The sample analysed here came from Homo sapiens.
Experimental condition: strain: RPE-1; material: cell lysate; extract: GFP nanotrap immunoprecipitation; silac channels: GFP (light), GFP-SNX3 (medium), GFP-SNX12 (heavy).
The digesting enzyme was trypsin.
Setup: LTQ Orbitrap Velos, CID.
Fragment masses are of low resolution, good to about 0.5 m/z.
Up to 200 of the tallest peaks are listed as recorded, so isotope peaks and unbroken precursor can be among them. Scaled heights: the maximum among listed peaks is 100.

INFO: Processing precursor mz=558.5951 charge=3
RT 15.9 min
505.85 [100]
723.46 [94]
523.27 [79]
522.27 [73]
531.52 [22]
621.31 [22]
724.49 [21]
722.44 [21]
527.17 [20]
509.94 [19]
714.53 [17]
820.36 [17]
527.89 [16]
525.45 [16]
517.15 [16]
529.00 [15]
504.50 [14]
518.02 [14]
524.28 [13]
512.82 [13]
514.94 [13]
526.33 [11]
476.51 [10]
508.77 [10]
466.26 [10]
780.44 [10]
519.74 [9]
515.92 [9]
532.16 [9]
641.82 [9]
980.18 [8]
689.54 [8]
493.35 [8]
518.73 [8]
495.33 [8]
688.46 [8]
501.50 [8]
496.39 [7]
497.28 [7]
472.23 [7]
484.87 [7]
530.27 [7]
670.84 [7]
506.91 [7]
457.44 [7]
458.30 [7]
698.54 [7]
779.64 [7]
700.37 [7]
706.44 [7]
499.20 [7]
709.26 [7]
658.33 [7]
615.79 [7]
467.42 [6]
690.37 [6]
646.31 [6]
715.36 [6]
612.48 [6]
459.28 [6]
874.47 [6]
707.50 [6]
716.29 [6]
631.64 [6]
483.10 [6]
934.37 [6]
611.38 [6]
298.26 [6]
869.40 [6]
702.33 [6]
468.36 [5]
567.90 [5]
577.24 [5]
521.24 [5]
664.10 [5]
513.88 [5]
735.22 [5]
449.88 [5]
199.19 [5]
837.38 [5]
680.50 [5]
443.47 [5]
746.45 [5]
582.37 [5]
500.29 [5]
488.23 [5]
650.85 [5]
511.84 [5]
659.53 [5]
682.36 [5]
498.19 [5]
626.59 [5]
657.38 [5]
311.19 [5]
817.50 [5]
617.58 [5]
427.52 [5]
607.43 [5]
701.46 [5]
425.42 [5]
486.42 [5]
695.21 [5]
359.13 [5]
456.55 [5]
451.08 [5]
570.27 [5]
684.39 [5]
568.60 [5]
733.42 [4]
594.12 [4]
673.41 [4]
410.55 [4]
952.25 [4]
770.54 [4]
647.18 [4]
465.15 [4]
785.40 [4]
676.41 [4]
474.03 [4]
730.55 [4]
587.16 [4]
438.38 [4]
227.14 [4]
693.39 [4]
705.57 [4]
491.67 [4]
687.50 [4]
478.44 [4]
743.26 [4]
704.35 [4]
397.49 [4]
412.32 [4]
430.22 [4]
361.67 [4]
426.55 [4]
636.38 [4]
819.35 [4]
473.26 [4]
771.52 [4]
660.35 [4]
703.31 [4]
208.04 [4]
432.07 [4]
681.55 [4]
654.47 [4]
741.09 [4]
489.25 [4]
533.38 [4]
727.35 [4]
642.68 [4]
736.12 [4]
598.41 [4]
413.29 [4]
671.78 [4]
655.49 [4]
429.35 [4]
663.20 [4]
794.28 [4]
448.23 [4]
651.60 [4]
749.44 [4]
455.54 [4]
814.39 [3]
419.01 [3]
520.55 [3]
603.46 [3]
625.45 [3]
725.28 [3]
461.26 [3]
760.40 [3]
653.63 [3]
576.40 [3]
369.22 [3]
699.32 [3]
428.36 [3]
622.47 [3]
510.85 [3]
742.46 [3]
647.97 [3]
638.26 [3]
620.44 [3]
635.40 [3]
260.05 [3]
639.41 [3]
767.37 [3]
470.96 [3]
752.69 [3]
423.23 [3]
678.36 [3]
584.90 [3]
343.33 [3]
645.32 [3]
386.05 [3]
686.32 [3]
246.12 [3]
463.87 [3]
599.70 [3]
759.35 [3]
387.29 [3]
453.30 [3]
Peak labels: y4 522.27, y5 +V 621.31, b4 466.26, b9²⁺ 527.17, y6 or b6 722.44, y7-NH3 or b7-NH3 820.36, y5 M+1 622.47
Sequence: AK[Label:13C(6)15N(2)]EEQQDDTVYM[Oxidation]GK[Label:13C(6)15N(2)]
Probability correct: 98%
Modified residues: a heavy SILAC label on K2, oxidation on M12 and a heavy SILAC label on K14
Calculated mass: 1672.7585 Da
Mass error: +3.0 ppm
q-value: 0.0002
Stretches of unproven order: A1-E4, Q5-T9, Y11-K14